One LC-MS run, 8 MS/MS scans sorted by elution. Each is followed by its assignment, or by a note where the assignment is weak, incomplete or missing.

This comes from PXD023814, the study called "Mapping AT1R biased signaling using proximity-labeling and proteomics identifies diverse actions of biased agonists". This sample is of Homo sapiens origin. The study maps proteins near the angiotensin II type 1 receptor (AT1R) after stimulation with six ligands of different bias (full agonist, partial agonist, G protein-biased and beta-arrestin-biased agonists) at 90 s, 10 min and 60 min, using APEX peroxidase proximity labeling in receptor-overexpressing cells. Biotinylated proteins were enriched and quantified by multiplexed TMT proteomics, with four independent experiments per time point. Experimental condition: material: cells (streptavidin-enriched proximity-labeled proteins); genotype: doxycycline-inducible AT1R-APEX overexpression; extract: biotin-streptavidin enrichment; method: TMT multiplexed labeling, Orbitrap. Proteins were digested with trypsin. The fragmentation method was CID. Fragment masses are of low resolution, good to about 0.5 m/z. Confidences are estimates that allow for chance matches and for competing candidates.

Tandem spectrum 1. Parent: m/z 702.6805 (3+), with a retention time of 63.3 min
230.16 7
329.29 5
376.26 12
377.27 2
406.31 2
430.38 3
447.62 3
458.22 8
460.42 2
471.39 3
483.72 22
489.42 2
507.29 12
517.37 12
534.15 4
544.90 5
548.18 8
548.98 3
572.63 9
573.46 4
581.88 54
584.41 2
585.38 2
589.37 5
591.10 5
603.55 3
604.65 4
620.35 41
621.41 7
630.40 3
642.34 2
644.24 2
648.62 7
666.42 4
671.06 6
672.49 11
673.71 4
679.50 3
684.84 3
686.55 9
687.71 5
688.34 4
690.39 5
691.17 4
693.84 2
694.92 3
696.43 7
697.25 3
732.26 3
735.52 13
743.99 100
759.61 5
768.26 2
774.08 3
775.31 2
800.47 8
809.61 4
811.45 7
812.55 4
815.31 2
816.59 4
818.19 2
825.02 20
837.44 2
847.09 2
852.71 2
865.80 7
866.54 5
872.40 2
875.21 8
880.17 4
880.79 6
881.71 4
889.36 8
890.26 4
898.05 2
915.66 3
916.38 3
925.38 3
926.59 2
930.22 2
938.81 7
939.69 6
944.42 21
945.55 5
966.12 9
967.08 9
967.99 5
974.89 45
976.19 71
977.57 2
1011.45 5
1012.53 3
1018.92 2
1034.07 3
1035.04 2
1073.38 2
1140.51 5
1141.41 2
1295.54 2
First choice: (tmt)-VENC(cam)PDELYDIMK(tmt) plus a sodium ion in place of a proton (+21.982 Da), site not determined
Conf.: probable, 90%
Annotation: 376.26 [y(1) +K(tmt)] | 507.29 [y(2) +M] | 620.35 [y(3) +I] | 735.52 [y(4) +D] | 1011.45 [y(6) +LY] | 1140.51 [y(7) +E] | 825.02 [y(11)++] | 889.36 [y(12)++ +E] | 329.29 [b(1) +(tmt)-V] | 458.22 [b(2) +E] | 732.26 [b(4) +NC(cam)] | 483.72 [b(6)++ +PD(na)] | 686.55 [b(9)++ +ELY] | 743.99 [b(10)++ +D] | 377.27 [y(1) iso1] | 621.41 [y(3) iso1] | 1012.53 [y(6) iso1] | 1141.41 [y(7) iso1]

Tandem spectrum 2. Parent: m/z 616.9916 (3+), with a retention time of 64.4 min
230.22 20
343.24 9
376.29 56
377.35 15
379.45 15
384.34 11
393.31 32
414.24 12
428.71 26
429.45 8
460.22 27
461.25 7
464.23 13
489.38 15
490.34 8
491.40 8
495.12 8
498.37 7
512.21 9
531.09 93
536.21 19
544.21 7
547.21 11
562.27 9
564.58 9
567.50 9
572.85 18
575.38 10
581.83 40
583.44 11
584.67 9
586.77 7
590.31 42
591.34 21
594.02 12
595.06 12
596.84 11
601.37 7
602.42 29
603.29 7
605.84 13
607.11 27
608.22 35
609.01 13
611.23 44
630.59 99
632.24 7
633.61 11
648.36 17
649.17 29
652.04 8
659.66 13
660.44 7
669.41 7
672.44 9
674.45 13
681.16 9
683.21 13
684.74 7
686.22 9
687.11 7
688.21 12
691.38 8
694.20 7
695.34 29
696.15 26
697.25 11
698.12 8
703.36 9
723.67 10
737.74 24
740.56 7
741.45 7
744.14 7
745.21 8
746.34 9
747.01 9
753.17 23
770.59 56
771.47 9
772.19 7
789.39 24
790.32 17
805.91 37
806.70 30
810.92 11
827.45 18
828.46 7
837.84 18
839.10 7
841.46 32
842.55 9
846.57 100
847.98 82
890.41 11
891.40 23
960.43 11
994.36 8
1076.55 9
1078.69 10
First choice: (tmt)-DDSIEGIYDTLK(tmt) + a sodium ion in place of a proton (+21.982 Da) (site open)
Conf.: probable, 90%
Annotation: 376.29 [y(1) +K(tmt)] | 489.38 [y(2) +L] | 590.31 [y(3) +T] | 890.41 [y(5) +YD(na)] | 531.09 [y(7)++ +GI] | 652.04 [y(9)++ +IE] | 695.34 [y(10)++ +S] | 753.17 [y(11)++ +D] | 460.22 [b(2) +(tmt)-DD] | 547.21 [b(3) +S] | 789.39 [b(5) +IE] | 630.59 [b(9)++] | 611.23 [parent-H2O+++] | 377.35 [y(1) iso1] | 461.25 [b(2) iso1] | 591.34 [y(3) iso1]

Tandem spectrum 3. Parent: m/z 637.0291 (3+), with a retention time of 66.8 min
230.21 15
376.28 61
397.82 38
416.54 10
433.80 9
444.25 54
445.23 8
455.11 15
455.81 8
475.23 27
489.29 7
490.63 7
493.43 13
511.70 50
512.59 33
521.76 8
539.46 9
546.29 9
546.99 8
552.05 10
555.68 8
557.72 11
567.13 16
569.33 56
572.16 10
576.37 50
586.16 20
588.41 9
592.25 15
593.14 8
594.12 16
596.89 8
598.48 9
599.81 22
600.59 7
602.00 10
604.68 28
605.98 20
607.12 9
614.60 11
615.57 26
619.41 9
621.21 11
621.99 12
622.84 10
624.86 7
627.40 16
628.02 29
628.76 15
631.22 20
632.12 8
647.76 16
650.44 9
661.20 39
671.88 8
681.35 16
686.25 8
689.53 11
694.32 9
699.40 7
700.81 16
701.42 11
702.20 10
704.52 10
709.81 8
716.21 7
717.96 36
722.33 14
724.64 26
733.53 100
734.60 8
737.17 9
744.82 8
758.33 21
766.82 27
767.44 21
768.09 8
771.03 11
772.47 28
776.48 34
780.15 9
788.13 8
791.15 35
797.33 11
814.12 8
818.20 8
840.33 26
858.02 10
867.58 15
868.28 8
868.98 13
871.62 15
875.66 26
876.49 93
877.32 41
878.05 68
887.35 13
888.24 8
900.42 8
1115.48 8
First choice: (tmt)-VDANEEVEALIVK(tmt) with a sodium ion in place of a proton (+21.982 Da); the site is not settled
Conf.: probable, 90%
Annotation: 376.28 [y(1) +K(tmt)] | 475.23 [y(2) +V] | 588.41 [y(3) +I] | 701.42 [y(4) +L] | 772.47 [y(5) +A] | 511.70 [y(7)++ +VE(na)] | 576.37 [y(8)++ +E] | 733.53 [y(11)++ +ANE] | 791.15 [y(12)++ +D] | 758.33 [b(5)] | 887.35 [b(6) +E] | 569.33 [b(8)++ +VE(na)] | 604.68 [b(9)++ +A] | 661.20 [b(10)++ +L] | 717.96 [b(11)++ +I] | 767.44 [b(12)++ +V] | 444.25 [b(2) or b(6)++] | 631.22 [parent-H2O+++] | 888.24 [b(6) iso1]

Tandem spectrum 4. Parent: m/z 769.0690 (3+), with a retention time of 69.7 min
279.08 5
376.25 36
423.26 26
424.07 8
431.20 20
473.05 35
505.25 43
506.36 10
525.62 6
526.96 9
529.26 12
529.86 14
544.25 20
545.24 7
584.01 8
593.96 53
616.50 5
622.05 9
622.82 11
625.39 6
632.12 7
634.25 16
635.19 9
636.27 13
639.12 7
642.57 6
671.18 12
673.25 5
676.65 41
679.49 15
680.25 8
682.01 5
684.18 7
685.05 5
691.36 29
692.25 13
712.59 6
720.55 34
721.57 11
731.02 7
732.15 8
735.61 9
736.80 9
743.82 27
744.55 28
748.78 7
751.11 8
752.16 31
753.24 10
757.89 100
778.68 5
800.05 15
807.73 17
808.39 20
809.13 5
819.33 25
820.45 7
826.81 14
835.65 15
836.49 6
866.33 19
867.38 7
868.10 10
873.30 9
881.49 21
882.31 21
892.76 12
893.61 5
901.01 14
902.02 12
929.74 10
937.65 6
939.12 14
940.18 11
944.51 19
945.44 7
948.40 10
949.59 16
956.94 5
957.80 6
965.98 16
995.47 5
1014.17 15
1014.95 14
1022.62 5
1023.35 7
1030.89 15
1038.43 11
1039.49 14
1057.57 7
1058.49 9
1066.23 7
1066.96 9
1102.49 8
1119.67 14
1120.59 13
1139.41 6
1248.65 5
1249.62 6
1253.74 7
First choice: (tmt)-QM(ox)VPSLPPASEC(cam)AGEEK(tmt) at M+1
Conf.: possible, 40%
Competing matches: (tmt)-NSLQEQQEEEEEARK(tmt) (unlikely, 5%)
Annotation for the leading candidate: 376.25 [y(1) +K(tmt)] | 634.25 [y(3) +EE] | 691.36 [y(4) +G] | 584.01 [b(9)++] | 1253.74 [b(10) +S] | 505.25 [b(2) or y(2)] | 692.25 [y(4) iso1]

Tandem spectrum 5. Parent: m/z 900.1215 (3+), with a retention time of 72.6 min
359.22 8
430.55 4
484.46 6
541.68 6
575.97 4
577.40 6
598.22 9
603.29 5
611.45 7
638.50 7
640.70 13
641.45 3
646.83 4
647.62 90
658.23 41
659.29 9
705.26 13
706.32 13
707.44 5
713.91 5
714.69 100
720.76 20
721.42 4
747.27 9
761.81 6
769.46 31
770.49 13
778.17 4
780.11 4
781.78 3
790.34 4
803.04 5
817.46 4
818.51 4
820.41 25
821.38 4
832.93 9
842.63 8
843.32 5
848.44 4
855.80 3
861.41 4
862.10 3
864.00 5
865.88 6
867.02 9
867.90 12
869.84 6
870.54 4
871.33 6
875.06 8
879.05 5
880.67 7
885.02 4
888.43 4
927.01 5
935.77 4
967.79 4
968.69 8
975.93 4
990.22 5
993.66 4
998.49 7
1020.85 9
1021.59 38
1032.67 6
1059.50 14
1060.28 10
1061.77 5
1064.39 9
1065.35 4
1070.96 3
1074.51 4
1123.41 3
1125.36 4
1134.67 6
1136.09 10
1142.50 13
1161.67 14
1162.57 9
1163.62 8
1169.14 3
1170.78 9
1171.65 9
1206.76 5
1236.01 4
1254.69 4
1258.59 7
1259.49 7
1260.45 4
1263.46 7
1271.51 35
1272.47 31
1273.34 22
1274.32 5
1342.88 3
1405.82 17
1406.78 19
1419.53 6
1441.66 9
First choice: (tmt)-EAFQPQEPDFPPPPPDLEQLR plus a sodium ion in place of a proton (+21.982 Da), site not determined
Conf.: probable, 90%
Annotation: 658.23 [y(5)] | 870.54 [y(7) +PD] | 1064.39 [y(9) +PP] | 1258.59 [y(11) +PP] | 1405.82 [y(12) +F] | 820.41 [y(14)++ +PD(na)] | 885.02 [y(15)++ +E] | 1170.78 [y(20)++] | 359.22 [b(1) +(tmt)-E] | 577.40 [b(3) +AF] | 705.26 [b(4) +Q] | 1059.50 [b(7) +PQE] | 720.76 [b(10)++ +PD(na)F] | 769.46 [b(11)++ +P] | 1020.85 [b(16)++] | 1142.50 [b(18)++ +LE] | 1161.67 [y(10) or y(20)-H2O++] | 659.29 [y(5) iso1] | 1065.35 [y(9) iso1] | 1259.49 [y(11) iso1]

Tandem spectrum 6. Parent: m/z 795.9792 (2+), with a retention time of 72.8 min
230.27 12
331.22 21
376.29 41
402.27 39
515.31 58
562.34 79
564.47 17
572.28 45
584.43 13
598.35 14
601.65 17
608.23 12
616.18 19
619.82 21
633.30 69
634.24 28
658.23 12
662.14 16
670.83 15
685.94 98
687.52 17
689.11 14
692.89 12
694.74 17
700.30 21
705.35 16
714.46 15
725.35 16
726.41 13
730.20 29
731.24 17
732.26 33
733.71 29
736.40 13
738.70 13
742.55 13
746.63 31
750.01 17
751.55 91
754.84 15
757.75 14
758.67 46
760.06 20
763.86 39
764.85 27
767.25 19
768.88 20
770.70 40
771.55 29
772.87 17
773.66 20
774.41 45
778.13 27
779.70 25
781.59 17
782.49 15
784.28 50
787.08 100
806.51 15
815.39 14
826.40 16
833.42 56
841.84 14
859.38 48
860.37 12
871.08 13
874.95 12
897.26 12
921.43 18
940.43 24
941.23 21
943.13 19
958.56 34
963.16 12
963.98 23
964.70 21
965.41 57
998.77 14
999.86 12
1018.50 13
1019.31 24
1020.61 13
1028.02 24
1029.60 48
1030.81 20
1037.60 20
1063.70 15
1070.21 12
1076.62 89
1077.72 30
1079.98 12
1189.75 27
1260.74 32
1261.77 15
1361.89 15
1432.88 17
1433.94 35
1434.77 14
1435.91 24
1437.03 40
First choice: (tmt)-TALGWTVAWK(tmt)
Conf.: confident, 99%
Calculated mass: 1589.9335 Da | Precursor mass error: +6.5 ppm | Cleavage: one end was not made by the enzyme | Stretches of unproven order: none
Annotation: 376.29 [y(1) +K(tmt)] | 562.34 [y(2) +W] | 633.30 [y(3) +A] | 833.42 [y(5) +TV] | 1076.62 [y(7) +GW] | 1189.75 [y(8) +L] | 1260.74 [y(9) +A] | 331.22 [b(1) +(tmt)-T] | 402.27 [b(2) +A] | 515.31 [b(3) +L] | 572.28 [b(4) +G] | 859.38 [b(6) +WT] | 958.56 [b(7) +V] | 1029.60 [b(8) +A] | 714.46 [y(4)-H2O] | 787.08 [parent-H2O++] | 634.24 [y(3) iso1] | 860.37 [b(6) iso1] | 1077.72 [y(7) iso1] | 1261.77 [y(9) iso1]

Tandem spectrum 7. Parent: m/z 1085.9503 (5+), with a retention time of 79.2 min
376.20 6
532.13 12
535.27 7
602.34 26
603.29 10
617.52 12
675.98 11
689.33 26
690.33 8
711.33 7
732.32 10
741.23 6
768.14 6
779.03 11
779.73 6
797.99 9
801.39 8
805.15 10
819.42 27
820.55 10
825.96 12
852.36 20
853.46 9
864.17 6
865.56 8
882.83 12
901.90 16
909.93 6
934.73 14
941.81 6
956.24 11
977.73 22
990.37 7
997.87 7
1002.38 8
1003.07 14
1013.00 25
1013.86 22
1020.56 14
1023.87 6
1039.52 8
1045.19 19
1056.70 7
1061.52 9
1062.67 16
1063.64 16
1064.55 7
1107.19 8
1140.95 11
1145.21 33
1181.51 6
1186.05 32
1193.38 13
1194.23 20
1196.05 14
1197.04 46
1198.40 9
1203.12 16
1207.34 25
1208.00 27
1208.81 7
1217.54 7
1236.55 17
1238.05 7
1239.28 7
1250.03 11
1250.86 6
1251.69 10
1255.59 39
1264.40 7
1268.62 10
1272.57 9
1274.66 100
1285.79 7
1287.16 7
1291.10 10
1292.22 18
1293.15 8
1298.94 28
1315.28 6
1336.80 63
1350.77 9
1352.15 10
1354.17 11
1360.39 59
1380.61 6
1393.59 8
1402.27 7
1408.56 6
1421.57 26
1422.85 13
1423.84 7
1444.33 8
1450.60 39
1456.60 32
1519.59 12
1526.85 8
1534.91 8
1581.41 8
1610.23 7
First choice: not identified

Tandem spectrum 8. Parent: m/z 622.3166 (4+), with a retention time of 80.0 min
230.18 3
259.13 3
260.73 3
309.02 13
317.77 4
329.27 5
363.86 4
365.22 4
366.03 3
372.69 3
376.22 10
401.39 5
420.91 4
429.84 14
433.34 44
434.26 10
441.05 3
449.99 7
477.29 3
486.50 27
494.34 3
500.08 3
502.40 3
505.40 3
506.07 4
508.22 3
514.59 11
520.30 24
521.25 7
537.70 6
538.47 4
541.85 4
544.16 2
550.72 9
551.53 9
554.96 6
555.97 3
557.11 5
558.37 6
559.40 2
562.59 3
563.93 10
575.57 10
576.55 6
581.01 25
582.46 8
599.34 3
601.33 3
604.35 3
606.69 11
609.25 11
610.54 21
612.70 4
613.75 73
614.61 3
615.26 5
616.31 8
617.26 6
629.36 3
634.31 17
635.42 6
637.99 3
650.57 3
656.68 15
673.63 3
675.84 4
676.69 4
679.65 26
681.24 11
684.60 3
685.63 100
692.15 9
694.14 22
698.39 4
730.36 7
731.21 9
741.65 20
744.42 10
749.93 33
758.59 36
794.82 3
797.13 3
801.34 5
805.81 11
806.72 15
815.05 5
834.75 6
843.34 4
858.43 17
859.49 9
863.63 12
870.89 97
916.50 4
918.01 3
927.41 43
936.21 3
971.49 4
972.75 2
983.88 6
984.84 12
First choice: (tmt)-VAGTGEGGLEEMVEELNSGK(tmt), carrying a sodium ion in place of a proton (+21.982 Da) at an undetermined site
Conf.: probable, 90%
Annotation: 376.22 [y(1) +K(tmt)] | 433.34 [y(2) +G] | 520.30 [y(3) +S] | 634.31 [y(4) +N] | 563.93 [y(8)++] | 694.14 [y(10)++ +EM] | 758.59 [y(11)++ +E] | 329.27 [b(1) +(tmt)-V] | 558.37 [b(4) +AGT] | 744.42 [b(6) +GE] | 801.34 [b(7) +G] | 858.43 [b(8) +G] | 971.49 [b(9) +L] | 550.72 [b(10)++ +E] | 681.24 [b(12)++ +EM] | 870.89 [b(15)++ +VEE(na)] | 927.41 [b(16)++ +L] | 616.31 [y(4)-H2O] | 434.26 [y(2) iso1] | 521.25 [y(3) iso1] | 559.40 [b(4) iso1] | 635.42 [y(4) iso1] | 859.49 [b(8) iso1]